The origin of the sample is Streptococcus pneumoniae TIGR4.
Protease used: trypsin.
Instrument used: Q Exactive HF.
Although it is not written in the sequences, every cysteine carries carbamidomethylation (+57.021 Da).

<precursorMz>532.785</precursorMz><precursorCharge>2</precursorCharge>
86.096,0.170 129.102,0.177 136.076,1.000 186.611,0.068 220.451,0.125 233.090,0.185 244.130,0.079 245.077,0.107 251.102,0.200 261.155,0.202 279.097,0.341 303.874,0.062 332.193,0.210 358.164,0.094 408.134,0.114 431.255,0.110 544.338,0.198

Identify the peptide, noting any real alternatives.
{"YDEIIVANK": "highly likely"}

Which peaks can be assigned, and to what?
y2	261.155
y3	332.193
y4	431.255
y5	544.338
b2	279.097
b3	408.134
y1-H2O	129.102
y2-NH3	244.130
a2	251.102
internal DE	245.077
imm L/I	86.096
imm Y	136.076

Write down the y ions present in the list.
y2, y3, y4 and y5.

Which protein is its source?
D-alanyl-D-alanine carboxypeptidase-like core domain-containing protein (SP_0629, A0A0H2UP74), residues 70 to 78.

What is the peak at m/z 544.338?
Assignment for m/z 544.338: y5, i.e. the last 5 residues (IVANK), charge 1+.

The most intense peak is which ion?
Peak at m/z 136.076, assigned imm Y: the immonium ion of tyrosine.